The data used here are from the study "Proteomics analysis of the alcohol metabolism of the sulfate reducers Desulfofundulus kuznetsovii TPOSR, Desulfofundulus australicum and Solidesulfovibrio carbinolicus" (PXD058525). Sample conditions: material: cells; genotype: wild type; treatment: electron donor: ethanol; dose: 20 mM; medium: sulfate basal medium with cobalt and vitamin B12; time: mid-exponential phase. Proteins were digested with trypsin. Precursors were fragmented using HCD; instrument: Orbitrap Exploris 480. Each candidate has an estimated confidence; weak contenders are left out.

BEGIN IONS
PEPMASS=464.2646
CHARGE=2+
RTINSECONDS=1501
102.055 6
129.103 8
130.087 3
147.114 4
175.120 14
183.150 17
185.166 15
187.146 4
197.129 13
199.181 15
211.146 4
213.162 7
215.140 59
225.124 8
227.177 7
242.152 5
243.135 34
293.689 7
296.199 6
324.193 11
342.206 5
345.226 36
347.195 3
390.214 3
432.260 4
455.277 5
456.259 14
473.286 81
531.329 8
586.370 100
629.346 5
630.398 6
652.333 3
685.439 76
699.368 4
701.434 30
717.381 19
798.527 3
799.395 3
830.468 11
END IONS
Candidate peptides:
* PIEQLAEK 0.70
Matched peaks:
y(1)+ 147.114
y(3)+ 347.195
y(6)+ 717.381
y(7)+ 830.468
b(2)+ 211.146
y(1)-H2O+ 129.103
y(1)-NH3+ 130.087
y(6)-H2O+ 699.368
a(2)+ 183.150
E immonium 102.055